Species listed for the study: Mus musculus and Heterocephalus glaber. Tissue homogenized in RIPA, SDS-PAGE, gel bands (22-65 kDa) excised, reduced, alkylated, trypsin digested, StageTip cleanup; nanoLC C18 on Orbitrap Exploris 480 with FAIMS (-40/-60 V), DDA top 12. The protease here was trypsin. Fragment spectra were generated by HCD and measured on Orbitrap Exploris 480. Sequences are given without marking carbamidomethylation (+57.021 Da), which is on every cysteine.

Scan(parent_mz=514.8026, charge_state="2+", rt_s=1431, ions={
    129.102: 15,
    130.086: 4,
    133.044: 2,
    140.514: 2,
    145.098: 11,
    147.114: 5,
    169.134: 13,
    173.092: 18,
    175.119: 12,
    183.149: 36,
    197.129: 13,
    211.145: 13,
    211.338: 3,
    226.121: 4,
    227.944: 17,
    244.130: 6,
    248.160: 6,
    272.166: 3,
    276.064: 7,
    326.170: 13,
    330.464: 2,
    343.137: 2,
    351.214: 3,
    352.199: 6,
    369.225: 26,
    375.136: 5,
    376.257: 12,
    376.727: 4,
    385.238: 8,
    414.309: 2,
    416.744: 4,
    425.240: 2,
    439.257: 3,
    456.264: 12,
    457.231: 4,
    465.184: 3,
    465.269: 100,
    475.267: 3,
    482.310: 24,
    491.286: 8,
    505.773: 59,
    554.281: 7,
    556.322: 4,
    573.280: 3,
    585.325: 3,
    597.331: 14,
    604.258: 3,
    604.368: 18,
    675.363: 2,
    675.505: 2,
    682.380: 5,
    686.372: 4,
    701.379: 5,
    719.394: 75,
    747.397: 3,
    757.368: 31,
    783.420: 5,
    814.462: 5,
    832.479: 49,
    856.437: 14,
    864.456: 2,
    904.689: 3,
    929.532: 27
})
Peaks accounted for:
| m/z | ion |
|---|---|
| 129.102 | y1-H2O |
| 130.086 | y1-NH3 |
| 147.114 | y1 |
| 169.134 | a2 |
| 183.149 | int. PI-CO |
| 197.129 | b2 |
| 211.145 | int. PI |
| 244.130 | int. DK |
| 248.160 | y2 |
| 326.170 | int. PID |
| 376.257 | y3 |
| 416.744 | y7++ |
| 425.240 | b4 |
| 439.257 | int. PIDI |
| 456.264 | y8-H2O++ |
| 457.231 | int. IDID |
| 465.269 | y8++ |
| 491.286 | y4 |
| 554.281 | int. PIDID |
| 604.368 | y5 |
| 682.380 | int. PIDIDK |
| 701.379 | y6-H2O |
| 719.394 | y6 |
| 814.462 | y7-H2O |
| 832.479 | y7 |
| 929.532 | y8 |
Possible identities:
1. VPIDIDKTK (confidence 0.99)
Monoisotopic mass: 1027.5914 Da; Matched intensity: 59%; Cleavages seen: 8 of 8; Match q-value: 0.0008; Species: Heterocephalus glaber; Peptide ends: one end was not made by the enzyme; Order taken from the database: none